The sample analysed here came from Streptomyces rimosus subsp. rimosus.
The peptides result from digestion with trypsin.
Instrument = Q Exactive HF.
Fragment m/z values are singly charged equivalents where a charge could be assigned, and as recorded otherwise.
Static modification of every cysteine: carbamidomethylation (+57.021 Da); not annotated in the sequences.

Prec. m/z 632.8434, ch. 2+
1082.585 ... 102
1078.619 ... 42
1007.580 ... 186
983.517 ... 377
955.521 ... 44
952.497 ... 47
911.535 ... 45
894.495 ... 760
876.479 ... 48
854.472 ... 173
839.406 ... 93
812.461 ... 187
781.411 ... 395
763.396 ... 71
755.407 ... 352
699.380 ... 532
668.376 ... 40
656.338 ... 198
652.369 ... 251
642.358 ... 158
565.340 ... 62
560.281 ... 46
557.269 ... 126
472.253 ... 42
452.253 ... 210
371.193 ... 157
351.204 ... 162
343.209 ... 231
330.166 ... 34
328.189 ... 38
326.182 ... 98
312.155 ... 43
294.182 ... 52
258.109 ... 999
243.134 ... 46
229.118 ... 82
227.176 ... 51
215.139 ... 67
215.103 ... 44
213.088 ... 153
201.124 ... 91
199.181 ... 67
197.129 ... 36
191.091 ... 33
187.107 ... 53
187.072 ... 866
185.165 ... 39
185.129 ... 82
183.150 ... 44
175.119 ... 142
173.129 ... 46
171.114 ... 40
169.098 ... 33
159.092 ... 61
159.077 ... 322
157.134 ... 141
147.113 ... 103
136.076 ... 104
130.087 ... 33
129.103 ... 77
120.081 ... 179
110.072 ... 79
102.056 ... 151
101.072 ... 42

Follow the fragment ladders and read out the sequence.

Charge 2+ and m/z 632.8434 put the neutral mass of the precursor at 1263.672 Da.

The y series goes from the C-terminus, and its starting value is water plus a proton (19.018):
y1 147.113: +128.095 = K
y2 294.182: +147.069 = F
y3 351.204: +57.022 = G
y4 452.253: +101.049 = T
y5 565.340: +113.087 = L/I
y6 652.369: +87.029 = S
y7 781.411: +129.042 = E
y8 894.495: +113.084 = L/I
y9 1007.580: +113.085 = L/I
y10 1078.619: +71.039 = A
How far from the last y ion to MH+? 186.06 = perhaps W, or A + D, or E + G (order unknown)

We read the b series from the N-terminus, starting from a proton (1.007):
b ion 187.072: +186.065 = perhaps W, or A + D, or E + G (order unknown)
b ion 258.109: +71.037 = A
b ion 371.193: +113.084 = L/I

Reading, N- to C-terminus: [186.065]ALLESLTGFK (unresolved stretches are given as masses). L = Leu or Ile.

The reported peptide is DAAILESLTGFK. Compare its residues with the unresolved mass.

DA weighs 186.064, for the gap of 186.065.
The peptide's calculated mass is 1263.671 Da.

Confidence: 0.99
Peak identities:
147.113: y1+
294.182: y2+
351.204: y3+
452.253: y4+
565.340: y5+
652.369: y6+
781.411: y7+
894.495: y8+
1007.580: y9+
1078.619: y10+
187.072: b2+
258.109: b3+
371.193: b4+
129.103: y1-H2O+
130.087: y1-NH3+
763.396: y7-H2O+
876.479: y8-H2O+
159.077: a2+
157.134: int AI-CO
173.129: int SL-CO
185.129: int AI
197.129: int LT-H2O
199.181: int IL-CO
201.124: int SL
215.139: int LT
227.176: int IL
243.134: int LE
312.155: int LES-H2O
330.166: int LES
102.056: imm E
120.081: imm F